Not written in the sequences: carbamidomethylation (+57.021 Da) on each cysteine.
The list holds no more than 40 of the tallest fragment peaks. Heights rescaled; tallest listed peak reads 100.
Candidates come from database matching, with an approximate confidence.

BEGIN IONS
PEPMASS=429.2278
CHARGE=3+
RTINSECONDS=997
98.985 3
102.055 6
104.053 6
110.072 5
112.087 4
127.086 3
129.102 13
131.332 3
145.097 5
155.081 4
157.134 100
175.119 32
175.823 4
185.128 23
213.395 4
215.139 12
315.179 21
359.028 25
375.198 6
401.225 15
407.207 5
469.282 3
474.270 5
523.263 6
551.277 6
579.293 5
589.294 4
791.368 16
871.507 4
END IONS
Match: ALGPRPDTATMR
Chance of being right: 90%
Monoisotopic mass: 1284.6609 Da; Mass error: +0.6 ppm; Share of listed intensity explained: 58%; Bonds covered: 5 of 11; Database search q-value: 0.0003; Precursor neutral mass: 1284.662 Da; Residues the ladder does not order: A1-L2, G3-R5, P6-D7, T8-A9, T10-M11
Identified fragments: 104.05 [M immonium], 112.09 [R-NH3 immonium], 127.09 [int(GP-CO)], 155.08 [int(GP)], 157.13 [a2], 175.12 [y1], 185.13 [b2], 407.21 [y3], 551.28 [y10++], 579.29 [y5], 791.37 [y7]

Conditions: Organism(s): Microbacterium sp. Conditions of this sample: strain: HG3. Digestion enzyme: trypsin. Acquisition was done on Q Exactive HF.